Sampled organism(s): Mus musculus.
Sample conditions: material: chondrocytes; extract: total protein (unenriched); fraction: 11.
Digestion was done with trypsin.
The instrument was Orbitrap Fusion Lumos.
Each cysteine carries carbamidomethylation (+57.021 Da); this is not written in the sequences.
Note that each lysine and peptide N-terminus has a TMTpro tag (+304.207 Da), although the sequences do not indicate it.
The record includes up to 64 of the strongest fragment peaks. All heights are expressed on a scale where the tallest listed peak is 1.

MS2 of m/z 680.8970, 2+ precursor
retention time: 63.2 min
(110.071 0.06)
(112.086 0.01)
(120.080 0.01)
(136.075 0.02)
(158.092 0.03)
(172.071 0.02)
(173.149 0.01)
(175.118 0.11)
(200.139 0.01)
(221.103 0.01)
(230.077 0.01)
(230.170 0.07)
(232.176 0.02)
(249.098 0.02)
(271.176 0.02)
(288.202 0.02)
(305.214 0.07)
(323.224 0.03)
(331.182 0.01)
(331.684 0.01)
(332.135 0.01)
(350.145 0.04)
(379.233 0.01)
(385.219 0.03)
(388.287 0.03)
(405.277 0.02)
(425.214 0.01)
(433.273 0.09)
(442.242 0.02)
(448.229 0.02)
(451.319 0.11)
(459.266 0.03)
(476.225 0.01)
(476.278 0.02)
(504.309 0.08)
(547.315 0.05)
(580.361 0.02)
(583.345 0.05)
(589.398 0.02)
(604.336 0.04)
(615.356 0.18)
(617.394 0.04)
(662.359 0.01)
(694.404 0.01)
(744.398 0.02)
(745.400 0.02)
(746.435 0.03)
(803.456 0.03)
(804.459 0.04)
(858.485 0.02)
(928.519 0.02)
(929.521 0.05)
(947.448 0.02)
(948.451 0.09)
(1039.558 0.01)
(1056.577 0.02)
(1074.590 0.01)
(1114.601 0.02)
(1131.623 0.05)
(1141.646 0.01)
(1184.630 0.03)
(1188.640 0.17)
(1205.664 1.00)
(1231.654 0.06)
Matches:
* QAIEGVGNLR (prob. 99%)
Calculated monoisotopic mass: 1359.7795 Da
Precursor mass error: -0.0 ppm
Observed mass: 1359.779 Da
Labelled peaks: 112.086 -> imm R-NH3, 158.092 -> y1-NH3, 175.118 -> y1, 271.176 -> y2-NH3, 288.202 -> y2, 305.214 -> cleaved tag, 385.219 -> y3-NH3, 405.277 -> a1, 433.273 -> b1, 442.242 -> y4-NH3, 459.266 -> y4, 504.309 -> b2, 589.398 -> a3, 615.356 -> y6, 617.394 -> b3, 744.398 -> y7, 746.435 -> b4, 803.456 -> b5, 928.519 -> y9